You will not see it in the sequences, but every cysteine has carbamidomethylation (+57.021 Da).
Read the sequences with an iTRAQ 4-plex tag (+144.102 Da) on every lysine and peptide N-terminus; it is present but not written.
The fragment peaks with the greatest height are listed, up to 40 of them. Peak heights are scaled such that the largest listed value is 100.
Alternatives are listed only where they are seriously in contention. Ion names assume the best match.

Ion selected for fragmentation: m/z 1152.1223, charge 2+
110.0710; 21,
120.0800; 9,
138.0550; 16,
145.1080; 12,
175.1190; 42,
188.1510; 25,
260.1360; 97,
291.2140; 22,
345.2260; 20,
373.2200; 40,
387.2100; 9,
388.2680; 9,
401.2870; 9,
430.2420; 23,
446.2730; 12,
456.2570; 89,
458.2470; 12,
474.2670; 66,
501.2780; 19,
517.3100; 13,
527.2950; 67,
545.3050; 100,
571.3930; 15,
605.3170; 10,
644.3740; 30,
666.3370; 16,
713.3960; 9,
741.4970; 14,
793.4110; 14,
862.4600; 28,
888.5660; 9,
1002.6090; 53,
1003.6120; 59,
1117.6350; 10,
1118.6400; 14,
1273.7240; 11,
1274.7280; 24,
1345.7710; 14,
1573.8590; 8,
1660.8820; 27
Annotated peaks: y1 (175.12); y3 (401.29); y5 (571.39); y7 (741.50); y8 (888.57); y9 (1002.61); y10 (1117.64); y12 (1273.72); b1 (260.14); b2 (373.22); b3 (474.27); b4 (545.31); b5 (644.37); b3-H2O (456.26); b4-H2O (527.30); b6-H2O (713.40); a2 (345.23); a3 (446.27); a4 (517.31); immonium F (120.08); cleaved tag (145.11); y9 M+1 (1003.61); y10 M+1 (1118.64)
Likeliest peptide: DLTAVSNNAGVDNFGLGLLLR [0.99]
Mods: only the fixed ones
Cleavages seen: 13 of 20
Protein match: Succinyl-CoA:3-ketoacid coenzyme A transferase 1, mitochondrial (Oxct1, Q9D0K2)
Neutral mass: 2302.230 Da

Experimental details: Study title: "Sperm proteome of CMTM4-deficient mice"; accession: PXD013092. Origin (species): Mus musculus. Proteins were proteolysed with trypsin. Mass spectrometer used: Q Exactive.